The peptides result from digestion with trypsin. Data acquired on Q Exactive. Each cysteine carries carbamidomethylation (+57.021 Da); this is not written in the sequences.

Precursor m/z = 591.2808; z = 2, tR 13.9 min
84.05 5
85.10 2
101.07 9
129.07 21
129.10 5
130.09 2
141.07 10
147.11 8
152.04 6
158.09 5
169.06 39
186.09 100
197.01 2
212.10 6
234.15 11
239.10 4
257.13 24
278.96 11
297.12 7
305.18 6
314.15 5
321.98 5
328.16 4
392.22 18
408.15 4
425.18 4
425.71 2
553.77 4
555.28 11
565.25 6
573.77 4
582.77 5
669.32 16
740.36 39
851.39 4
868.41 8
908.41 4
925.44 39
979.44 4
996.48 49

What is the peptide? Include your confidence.
#1 GQAGQANYSASK, almost certain

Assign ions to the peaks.
  147.11 y1
  234.15 y2
  305.18 y3
  392.22 y4
  555.28 y5
  669.32 y6
  740.36 y7
  868.41 y8
  925.44 y9
  996.48 y10
  186.09 b2
  257.13 b3
  314.15 b4
  129.10 y1-18
  130.09 y1-17
  851.39 y8-17
  425.71 y8-18^2
  908.41 y9-17
  553.77 y11-18^2
  169.06 b2-17
  297.12 b4-17
  425.18 b5-17
  158.09 a2
  582.77 parent-17^2
  129.07 int. AG
  328.16 int. AGQA
  84.05 imm. Q-17
  101.07 imm. Q

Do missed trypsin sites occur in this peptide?
No, none.

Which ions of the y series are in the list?
y1, y2, y3, y4, y5, y6, y7, y8, y9 and y10.

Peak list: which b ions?
b2, b3 and b4.

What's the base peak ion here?
At m/z 186.09 the ion is b2, which denotes the first 2 residues (GQ), charge 1+.